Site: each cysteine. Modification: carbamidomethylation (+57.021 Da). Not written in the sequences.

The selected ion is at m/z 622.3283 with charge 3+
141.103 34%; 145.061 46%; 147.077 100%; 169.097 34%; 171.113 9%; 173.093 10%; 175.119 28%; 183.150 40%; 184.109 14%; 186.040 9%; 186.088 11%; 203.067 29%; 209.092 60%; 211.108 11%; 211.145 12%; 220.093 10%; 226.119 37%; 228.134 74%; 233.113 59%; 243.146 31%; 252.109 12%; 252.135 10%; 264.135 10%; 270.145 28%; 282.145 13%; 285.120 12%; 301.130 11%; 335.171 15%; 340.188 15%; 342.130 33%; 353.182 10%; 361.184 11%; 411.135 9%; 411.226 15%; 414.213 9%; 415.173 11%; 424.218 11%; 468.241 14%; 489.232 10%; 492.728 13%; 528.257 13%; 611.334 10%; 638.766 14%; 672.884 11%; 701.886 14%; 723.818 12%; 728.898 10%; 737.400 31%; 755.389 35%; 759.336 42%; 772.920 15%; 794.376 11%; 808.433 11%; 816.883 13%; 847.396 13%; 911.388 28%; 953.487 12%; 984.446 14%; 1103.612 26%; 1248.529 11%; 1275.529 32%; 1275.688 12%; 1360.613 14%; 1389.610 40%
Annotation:
147.077,y_2
141.103,a_2
169.097,b_2
737.400,b_14^2
270.145,b_3
411.226,int. PIEA
340.188,int. PIE
772.920,b_15^2
701.886,b_13^2
424.218,b_5-H2O
353.182,b_4-H2O
252.135,b_3-H2O
Suggested sequence: APTTAYKKTTPIEAASSGA
Match confidence: 90%
Also possible: none close
Molecular formula: C81H133N21O29; Bonds covered: 6 of 18; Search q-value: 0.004; Organism: Mus musculus

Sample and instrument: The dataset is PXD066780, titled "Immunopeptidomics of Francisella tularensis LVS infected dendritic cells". Undigested sample; no protease applied. Measurements were performed with Q Exactive as the instrument.